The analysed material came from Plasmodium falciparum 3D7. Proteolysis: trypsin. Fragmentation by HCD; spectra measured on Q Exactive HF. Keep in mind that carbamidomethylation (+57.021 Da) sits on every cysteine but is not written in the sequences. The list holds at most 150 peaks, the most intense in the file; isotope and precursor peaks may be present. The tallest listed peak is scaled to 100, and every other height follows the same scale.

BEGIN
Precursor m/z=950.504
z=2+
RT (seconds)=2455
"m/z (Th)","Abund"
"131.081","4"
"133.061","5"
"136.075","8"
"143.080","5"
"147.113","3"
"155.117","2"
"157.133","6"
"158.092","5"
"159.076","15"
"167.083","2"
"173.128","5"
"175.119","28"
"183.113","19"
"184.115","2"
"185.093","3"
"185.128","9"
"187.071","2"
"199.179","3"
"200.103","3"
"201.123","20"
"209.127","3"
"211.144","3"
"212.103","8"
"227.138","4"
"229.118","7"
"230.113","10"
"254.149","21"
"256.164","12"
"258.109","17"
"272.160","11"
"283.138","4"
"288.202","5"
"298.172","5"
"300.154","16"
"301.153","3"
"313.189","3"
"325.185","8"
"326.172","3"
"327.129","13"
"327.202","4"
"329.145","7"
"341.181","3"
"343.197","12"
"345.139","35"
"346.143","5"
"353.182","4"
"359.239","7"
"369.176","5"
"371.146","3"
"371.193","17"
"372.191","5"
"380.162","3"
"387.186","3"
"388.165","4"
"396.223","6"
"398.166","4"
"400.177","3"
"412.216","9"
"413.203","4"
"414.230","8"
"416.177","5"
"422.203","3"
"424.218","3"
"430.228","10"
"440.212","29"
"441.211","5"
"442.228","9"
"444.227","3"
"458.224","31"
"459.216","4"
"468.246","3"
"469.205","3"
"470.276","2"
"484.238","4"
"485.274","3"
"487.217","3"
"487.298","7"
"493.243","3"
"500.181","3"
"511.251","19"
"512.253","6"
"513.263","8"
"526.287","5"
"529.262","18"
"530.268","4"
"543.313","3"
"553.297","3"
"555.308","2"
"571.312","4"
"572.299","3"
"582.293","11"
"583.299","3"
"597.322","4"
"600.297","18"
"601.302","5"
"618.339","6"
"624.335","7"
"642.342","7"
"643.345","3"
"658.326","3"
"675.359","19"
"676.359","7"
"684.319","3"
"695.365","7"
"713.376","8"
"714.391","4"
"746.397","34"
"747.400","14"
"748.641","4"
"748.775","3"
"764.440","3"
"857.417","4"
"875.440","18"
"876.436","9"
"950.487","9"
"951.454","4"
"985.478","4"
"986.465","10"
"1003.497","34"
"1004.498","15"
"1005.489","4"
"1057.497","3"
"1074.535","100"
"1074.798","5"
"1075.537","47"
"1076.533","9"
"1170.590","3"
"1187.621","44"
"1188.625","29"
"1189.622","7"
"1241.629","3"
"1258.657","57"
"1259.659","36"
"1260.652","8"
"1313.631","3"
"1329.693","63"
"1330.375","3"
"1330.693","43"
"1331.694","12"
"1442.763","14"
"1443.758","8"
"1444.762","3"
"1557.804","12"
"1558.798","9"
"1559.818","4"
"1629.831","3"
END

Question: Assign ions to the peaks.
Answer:
175.119  y1 +R
288.202  y2 +I
359.239  y3 +A
487.298  y4 +Q
618.339  y5 +M
675.359  y6 +G
746.397  y7 +A
875.440  y8 +E
1003.497  y9 +Q
1074.535  y10 +A
1187.621  y11 +I
1258.657  y12 +A
1329.693  y13 +A
1557.804  y15 +DI
201.123  b2 +IS
272.160  b3 +A
343.197  b4 +A
458.224  b5 +D
571.312  b6 +I
642.342  b7 +A
713.376  b8 +A
158.092  y1-17
470.276  y4-17
985.478  y9-18
986.465  y9-17
493.243  y9-18^2
529.262  y10-17^2
1170.590  y11-17
1241.629  y12-17
183.113  b2-18
254.149  b3-18
325.185  b4-18
440.212  b5-18
553.297  b6-18
624.335  b7-18
695.365  b8-18
173.128  a2
430.228  a5
543.313  a6
131.081  internal SA-28
143.080  internal AA
157.133  internal IA-28
159.076  internal SA
185.128  internal IA
187.071  internal AD
200.103  internal AQ
212.103  internal SAA-18
229.118  internal DI
230.113  internal SAA
256.164  internal IAA
258.109  internal QE
300.154  internal ADI
313.189  internal IAQ
327.202  internal AAIA
329.145  internal AQE
345.139  internal SAAD
371.193  internal AADI
388.165  internal AGMQ
442.228  internal IAQE
444.227  internal MQAI
184.115  b2-18 13C
346.143  internal SAAD 13C
643.345  b7 13C
676.359  y6 13C
747.400  y7 13C
876.436  y8 13C
1004.498  y9 13C
1075.537  y10 13C
1076.533  y10 13C2
1188.625  y11 13C
1189.622  y11 13C2
1259.659  y12 13C
1260.652  y12 13C2
1330.693  y13 13C
1331.694  y13 13C2
1558.798  y15 13C

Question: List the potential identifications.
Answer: ISAADIAAIAQEAGMQAIR
Confidence in the match: secure, 99%

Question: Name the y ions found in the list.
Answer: y1, y2, y3, y4, y5, y6, y7, y8, y9, y10, y11, y12, y13 and y15.

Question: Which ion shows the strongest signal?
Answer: That's y10 at m/z 1074.535, in other words the last 10 residues (AQEAGMQAIR), charge 1+.